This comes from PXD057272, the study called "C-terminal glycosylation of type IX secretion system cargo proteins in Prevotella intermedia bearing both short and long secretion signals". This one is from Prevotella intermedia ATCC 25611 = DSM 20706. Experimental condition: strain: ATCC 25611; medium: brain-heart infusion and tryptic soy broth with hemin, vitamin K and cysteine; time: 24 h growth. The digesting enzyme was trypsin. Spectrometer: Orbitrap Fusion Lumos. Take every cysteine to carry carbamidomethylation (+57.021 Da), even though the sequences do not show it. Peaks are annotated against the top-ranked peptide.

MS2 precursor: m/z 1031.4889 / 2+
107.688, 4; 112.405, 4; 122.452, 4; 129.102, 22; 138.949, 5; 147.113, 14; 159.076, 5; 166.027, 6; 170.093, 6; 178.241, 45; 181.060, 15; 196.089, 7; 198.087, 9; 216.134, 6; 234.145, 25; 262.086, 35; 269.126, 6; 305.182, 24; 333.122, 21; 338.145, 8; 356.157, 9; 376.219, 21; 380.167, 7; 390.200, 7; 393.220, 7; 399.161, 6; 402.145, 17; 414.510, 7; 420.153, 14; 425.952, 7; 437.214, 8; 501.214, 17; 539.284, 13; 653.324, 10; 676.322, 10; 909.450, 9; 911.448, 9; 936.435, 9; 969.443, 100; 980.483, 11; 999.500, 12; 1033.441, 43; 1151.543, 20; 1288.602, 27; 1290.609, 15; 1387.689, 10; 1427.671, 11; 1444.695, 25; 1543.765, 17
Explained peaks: 147.11 = y1 +K | 234.15 = y2 +S | 305.18 = y3 +A | 376.22 = y4 +A | 539.28 = y5 +Y | 653.32 = y6 +N | 909.45 = y9 +GQA | 980.48 = y10 +A | 1151.54 = y12 +GN | 1288.60 = y13 +H | 1444.70 = y15 +GV | 1543.77 = y16 +V | 262.09 = b2 +NM[Oxidation] | 333.12 = b3 +A | 420.15 = b4 +S | 911.45 = b9 | 129.10 = y1-H2O | 216.13 = y2-H2O | 1427.67 = y15-NH3 | 198.09 = b2-CH4SO | 269.13 = b3-CH4SO | 356.16 = b4-CH4SO | 402.15 = b4-H2O | 501.21 = b5-H2O | 999.50 = parent-CH4SO++ | 159.08 = internal-AS | 380.17 = internal-HGNA
Leading candidate: NM[Oxidation]ASVVGVHGNAGQANYAASK [secure]
Mass error: -3.2 ppm
Share of listed intensity explained: 55%
Cleavages seen: 15 of 20
Protein's organism: Prevotella intermedia
Neutral mass: 2060.963 Da
Termini: one end was not made by the enzyme